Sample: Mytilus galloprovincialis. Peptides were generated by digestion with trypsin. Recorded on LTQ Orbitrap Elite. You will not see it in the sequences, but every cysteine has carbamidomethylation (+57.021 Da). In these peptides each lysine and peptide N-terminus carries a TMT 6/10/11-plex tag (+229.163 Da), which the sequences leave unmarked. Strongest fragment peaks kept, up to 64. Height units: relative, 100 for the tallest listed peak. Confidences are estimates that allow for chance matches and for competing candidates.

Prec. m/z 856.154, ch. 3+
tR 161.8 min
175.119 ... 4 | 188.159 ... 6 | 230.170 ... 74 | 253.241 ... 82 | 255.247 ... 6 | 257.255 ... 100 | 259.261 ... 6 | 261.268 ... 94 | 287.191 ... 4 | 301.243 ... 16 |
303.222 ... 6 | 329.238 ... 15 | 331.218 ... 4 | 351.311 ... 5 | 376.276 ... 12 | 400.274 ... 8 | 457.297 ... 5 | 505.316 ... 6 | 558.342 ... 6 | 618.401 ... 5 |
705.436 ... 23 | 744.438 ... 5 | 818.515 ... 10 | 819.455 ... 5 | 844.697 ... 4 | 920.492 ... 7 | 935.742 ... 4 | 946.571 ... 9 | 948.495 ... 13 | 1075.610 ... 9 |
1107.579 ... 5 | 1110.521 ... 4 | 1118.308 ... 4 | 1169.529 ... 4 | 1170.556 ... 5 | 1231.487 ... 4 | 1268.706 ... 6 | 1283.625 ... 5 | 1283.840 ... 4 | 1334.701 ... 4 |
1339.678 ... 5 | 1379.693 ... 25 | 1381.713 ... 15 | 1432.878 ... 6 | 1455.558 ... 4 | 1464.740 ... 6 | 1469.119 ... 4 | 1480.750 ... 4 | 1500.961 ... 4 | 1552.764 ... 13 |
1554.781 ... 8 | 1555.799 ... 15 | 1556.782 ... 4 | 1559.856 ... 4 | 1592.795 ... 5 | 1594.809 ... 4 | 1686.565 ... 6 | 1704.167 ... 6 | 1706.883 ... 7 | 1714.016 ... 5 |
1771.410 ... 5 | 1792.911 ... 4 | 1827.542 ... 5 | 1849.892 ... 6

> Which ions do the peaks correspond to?
376.276: y1
505.316: y2
618.401: y3
705.436: y4
818.515: y5
946.571: y6
1075.610: y7
1432.878: y8
329.238: b1
400.274: b2
457.297: b3
558.342: b4
819.455: b6
948.495: b7
301.243: a1
230.170: cleaved tag

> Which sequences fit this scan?
VAGTFNEWKEQISLEK
How sure: 0.99

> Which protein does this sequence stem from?
5'-AMP-activated protein kinase subunit beta-1 (MGAL_10B085667, A0A8B6BQ82), residues 283 to 298.

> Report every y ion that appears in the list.
y1, y2, y3, y4, y5, y6, y7 and y8.

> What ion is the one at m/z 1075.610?
m/z 1075.610 represents y7, namely the last 7 residues (EQISLEK), charge 1+.